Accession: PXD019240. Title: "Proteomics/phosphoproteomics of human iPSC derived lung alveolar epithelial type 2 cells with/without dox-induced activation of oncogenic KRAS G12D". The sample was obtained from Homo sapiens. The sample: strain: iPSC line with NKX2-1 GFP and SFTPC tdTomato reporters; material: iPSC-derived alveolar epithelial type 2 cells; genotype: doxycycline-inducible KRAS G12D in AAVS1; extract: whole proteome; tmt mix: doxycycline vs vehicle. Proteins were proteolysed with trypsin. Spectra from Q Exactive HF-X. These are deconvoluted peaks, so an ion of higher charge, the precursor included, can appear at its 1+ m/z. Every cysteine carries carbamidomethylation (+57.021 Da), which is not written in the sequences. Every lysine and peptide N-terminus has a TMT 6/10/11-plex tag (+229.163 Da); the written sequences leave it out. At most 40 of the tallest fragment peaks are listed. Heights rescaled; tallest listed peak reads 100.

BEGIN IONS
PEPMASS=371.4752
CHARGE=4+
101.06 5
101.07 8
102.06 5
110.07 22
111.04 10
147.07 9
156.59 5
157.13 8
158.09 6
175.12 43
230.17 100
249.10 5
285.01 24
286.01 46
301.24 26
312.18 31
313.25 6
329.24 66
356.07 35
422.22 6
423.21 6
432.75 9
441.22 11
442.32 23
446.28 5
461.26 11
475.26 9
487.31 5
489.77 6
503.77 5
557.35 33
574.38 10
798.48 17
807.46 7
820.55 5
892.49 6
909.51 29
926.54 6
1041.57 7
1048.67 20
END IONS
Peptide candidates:
1. VLDQKEHR 99%
PTMs: only the fixed ones | Molecular formula: C59[13C]8H113N17[15N]2O18 | Calculated mass: 1481.8720 Da | Matched intensity: 65% | Precursor neutral mass: 1481.872 Da
Peak identities: 175.12 y1 +R | 312.18 y2 +H | 156.59 y2++ | 441.22 y3 +E | 798.48 y4 +K | 926.54 y5 +Q | 1041.57 y6 +D | 329.24 b1 +V | 442.32 b2 +L | 557.35 b3 +D | 158.09 y1-NH3 | 423.21 y3-H2O | 909.51 y5-NH3 | 301.24 a1 | 487.31 int KE | 101.07 immonium Q | 102.06 immonium E | 110.07 immonium H | 230.17 cleaved tag